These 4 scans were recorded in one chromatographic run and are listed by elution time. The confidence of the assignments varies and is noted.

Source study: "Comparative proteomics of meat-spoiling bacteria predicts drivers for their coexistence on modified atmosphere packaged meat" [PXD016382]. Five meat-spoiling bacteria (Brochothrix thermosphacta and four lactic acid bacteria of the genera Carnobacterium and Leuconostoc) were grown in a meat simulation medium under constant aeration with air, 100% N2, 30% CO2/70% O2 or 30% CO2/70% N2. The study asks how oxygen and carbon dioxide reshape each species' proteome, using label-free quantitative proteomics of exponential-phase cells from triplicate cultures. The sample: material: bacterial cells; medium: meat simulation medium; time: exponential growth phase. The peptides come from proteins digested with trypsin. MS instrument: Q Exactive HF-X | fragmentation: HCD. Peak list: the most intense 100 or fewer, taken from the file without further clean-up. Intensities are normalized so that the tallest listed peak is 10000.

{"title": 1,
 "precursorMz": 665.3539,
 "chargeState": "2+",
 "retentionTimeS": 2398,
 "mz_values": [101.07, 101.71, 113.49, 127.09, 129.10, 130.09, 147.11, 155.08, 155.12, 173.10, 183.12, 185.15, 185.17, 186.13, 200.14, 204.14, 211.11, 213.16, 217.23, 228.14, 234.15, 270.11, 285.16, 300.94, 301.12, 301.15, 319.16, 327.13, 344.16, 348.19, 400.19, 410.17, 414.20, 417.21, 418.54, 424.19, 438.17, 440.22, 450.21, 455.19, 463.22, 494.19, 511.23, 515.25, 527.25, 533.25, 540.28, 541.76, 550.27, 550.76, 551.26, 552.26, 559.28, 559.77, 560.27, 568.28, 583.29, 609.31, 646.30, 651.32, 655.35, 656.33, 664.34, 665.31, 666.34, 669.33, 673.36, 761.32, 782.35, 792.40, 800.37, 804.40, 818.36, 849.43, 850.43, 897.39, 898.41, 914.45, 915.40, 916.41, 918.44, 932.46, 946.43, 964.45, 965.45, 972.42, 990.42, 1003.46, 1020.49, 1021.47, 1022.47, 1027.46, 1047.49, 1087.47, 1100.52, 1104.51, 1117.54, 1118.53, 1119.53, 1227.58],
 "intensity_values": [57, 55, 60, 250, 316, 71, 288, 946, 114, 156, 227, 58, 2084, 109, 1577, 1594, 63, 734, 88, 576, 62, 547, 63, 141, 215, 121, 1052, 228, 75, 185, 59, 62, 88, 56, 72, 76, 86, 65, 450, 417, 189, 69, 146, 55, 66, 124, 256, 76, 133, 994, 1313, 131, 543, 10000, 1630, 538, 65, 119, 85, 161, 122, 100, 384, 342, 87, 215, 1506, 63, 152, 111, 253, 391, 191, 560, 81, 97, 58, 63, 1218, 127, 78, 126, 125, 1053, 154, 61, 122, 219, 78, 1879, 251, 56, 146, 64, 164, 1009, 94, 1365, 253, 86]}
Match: LVPGNGQITMN[Deamidated]GK (99%)
Calculated monoisotopic mass: 1328.6758 Da
Precursor mass error: +13.1 ppm
Observed mass: 1328.693 Da
What each peak is: imm(Q) 101.07 | y1-H2O 129.10 | y1-NH3 130.09 | y1 147.11 | a2 185.17 | y2-H2O 186.13 | y2 204.14 | b2 213.16 | y3-H2O 301.15 | y3 319.16 | y4 450.21 | y5-H2O 533.25 | y11-H2O²⁺ 550.27 | y11-NH3²⁺ 550.76 | y5 551.26 | y5 13C 552.26 | y11²⁺ 559.28 | y7 792.40 | y8 849.43 | y8 13C 850.43 | y9-NH3 946.43 | y10-NH3 1003.46 | y10 1020.49 | y11-NH3 1100.52 | y11 1117.54

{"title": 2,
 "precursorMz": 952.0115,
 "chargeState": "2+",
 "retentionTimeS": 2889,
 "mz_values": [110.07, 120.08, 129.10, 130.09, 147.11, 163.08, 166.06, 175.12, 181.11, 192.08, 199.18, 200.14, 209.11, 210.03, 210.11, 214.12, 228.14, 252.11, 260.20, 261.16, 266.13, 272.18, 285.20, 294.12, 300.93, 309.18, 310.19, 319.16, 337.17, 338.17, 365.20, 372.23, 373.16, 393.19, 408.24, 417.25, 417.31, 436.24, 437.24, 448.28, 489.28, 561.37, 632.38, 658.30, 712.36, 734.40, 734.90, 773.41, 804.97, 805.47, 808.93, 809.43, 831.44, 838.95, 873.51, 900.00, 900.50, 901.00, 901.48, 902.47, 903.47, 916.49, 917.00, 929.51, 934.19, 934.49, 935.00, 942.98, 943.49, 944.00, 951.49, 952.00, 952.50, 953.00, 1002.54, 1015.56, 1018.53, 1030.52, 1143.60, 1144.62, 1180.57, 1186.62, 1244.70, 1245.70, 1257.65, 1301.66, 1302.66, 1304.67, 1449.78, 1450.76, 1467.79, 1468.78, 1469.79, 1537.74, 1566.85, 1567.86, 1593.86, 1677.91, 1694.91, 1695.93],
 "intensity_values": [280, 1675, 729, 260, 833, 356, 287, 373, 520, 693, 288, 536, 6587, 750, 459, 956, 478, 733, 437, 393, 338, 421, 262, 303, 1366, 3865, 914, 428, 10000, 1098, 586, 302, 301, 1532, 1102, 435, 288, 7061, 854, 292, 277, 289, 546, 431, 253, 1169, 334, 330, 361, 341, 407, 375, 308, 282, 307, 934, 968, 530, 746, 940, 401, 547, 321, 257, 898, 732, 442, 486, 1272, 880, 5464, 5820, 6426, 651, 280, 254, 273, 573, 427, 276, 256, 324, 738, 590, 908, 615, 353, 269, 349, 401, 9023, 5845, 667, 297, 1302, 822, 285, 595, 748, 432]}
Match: AHQVPLNLEQN[Ammonia-loss]DLSTLK (55%) or AHQVPLNLEQ[Ammonia-loss]NDLSTLK (15%)
Observed mass: 1902.008 Da
What each peak is for the first candidate: imm(H) 110.07 | y1-H2O 129.10 | y1-NH3 130.09 | y1 147.11 | a2 181.11 | QV-CO internal 200.14 | b2 209.11 | b2 13C 210.11 | QV internal 228.14 | y2 260.20 | HQ internal 266.13 | b3-H2O 319.16 | b3 337.17 | b3 13C 338.17 | HQV internal 365.20 | a4 408.24 | b4 436.24 | b4 13C 437.24 | y4 448.28 | y5 561.37 | y13²⁺ 734.40 | y13²⁺ 13C 734.90 | y7 773.41 | y15-H2O²⁺ 838.95 | b8 873.51 | y8 901.48 | y16²⁺ 916.49 | prec-NH3²⁺ 943.49 | prec-NH3²⁺ 13C 944.00 | b9 1002.54 | y9 1030.52 | y10 1143.60 | y11 1257.65 | y13-H2O 1449.78 | y13-NH3 1450.76 | y13 1467.79 | y13 13C 1468.78 | y13 13C2 1469.79 | y14 1566.85 | y14 13C 1567.86 | y15 1694.91 | y15 13C 1695.93

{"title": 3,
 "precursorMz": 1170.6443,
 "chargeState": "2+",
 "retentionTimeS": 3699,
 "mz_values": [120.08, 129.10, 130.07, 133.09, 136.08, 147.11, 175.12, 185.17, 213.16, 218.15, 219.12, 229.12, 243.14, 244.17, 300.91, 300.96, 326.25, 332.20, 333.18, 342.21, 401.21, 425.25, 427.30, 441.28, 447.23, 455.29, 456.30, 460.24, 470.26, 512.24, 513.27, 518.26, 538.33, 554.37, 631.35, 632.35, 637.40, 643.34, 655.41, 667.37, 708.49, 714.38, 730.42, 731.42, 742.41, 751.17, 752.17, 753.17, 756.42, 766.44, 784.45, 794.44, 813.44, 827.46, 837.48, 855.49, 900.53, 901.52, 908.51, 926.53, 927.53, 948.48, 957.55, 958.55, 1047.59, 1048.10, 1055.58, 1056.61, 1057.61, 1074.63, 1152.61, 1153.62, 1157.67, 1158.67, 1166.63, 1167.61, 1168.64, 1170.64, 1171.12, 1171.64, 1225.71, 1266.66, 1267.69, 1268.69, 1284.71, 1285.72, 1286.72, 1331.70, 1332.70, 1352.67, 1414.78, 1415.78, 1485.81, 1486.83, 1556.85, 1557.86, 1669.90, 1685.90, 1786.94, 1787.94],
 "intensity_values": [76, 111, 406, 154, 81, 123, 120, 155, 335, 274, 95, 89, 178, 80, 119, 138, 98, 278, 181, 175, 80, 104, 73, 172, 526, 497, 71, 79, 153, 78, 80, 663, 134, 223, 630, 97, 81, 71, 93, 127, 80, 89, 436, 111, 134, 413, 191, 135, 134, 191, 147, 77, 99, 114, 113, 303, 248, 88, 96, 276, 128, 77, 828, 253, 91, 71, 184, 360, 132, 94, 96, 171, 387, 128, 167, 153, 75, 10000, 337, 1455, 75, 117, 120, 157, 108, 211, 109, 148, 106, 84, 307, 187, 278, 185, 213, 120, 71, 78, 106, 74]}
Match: VIIEVTEAAEQTVGGIVLAN[Deamidated]NAK (60%) or VIIEVTEAAEQTVGGIVLANN[Deamidated]AK (35%)
Observed mass: 2339.274 Da
What each peak is for the first candidate: y1-H2O 129.10 | y1 147.11 | a2 185.17 | b2 213.16 | y2 218.15 | EV internal 229.12 | IE internal 243.14 | b3 326.25 | y3 332.20 | IEV internal 342.21 | VTEA internal 401.21 | a4 427.30 | y4 447.23 | b4 455.29 | b4 13C 456.30 | y5 518.26 | b5 554.37 | y6 631.35 | y6 13C 632.35 | b6-H2O 637.40 | b6 655.41 | y7 730.42 | b7-H2O 766.44 | b8-H2O 837.48 | b8 855.49 | y9 900.53 | b9-H2O 908.51 | b9 926.53 | y10 957.55 | y10 13C 958.55 | b10 1055.58 | y11 1056.61 | y11 13C 1057.61 | y12 1157.67 | y12 13C 1158.67 | b12-H2O 1266.66 | y13-NH3 1268.69 | y13 1285.72 | y13 13C 1286.72 | y14 1414.78 | y14 13C 1415.78 | y15 1485.81 | y15 13C 1486.83 | y16 1556.85 | y16 13C 1557.86 | y17 1685.90 | y18 1786.94 | y18 13C 1787.94

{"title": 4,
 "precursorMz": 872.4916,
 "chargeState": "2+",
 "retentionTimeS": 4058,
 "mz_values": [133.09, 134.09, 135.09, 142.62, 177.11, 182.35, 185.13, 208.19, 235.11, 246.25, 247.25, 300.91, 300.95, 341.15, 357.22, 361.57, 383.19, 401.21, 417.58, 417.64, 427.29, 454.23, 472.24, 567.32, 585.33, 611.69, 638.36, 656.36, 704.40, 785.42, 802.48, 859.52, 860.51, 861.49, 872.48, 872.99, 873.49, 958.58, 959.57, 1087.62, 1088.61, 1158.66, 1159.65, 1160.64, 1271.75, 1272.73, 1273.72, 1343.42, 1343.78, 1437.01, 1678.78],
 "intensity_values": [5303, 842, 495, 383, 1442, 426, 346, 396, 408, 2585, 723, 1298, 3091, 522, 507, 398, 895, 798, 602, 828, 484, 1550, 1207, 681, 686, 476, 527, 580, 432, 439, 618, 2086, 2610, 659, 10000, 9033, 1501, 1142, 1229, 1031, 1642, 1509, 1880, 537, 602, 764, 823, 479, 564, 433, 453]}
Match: DALTALAEVGVTN[Deamidated]LSLR (80%)
Observed mass: 1742.969 Da
What each peak is: ALTA internal 357.22 | b4-H2O 383.19 | b4 401.21 | b5-H2O 454.23 | b5 472.24 | b6-H2O 567.32 | b6 585.33 | b7-H2O 638.36 | y6 704.40 | prec²⁺ 872.48 | prec²⁺ 13C 872.99 | prec²⁺ 13C2 873.49 | y9 959.57 | y10 1088.61 | y11 1159.65 | y12 1272.73 | y12 13C 1273.72 | y13 1343.78